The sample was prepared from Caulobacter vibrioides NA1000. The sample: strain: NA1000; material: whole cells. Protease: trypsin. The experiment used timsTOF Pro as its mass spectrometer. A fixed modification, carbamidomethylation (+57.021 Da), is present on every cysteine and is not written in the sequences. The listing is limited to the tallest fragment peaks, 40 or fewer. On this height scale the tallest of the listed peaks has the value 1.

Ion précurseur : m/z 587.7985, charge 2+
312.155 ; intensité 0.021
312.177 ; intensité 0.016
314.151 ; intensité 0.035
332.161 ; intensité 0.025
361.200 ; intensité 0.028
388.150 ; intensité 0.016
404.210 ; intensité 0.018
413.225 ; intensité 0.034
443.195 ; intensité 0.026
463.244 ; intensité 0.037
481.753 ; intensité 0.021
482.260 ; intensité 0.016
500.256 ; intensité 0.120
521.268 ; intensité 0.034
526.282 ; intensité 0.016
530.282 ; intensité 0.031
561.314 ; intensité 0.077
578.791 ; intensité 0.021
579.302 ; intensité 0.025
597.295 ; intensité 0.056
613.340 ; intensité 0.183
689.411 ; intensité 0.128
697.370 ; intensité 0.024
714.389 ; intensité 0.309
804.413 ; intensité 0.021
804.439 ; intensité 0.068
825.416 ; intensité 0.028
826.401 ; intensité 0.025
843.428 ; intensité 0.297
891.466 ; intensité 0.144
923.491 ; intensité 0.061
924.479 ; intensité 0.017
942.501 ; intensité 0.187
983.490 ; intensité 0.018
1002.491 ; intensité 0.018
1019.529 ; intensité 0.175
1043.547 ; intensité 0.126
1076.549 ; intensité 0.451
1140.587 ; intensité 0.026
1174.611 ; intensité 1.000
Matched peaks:
- 312.177: y2
- 314.151: b3-H2O
- 332.161: b3
- 413.225: y3
- 443.195: b4-H2O
- 463.244: y8-NH3(2+)
- 500.256: y4
- 578.791: parent-H2O(2+)
- 613.340: y5
- 697.370: y6-NH3
- 714.389: y6
- 825.416: y7-H2O
- 826.401: y7-NH3
- 843.428: y7
- 924.479: y8-H2O
- 942.501: y8
- 1043.547: y9
Proposed sequence: MTVETLSTHR (confidence 99%)
Mods: none
Calculated monoisotopic mass: 1173.5812 Da
Mass error: +1.1 ppm
Taxon: Caulobacter vibrioides
Order not shown by the fragments: H9-R10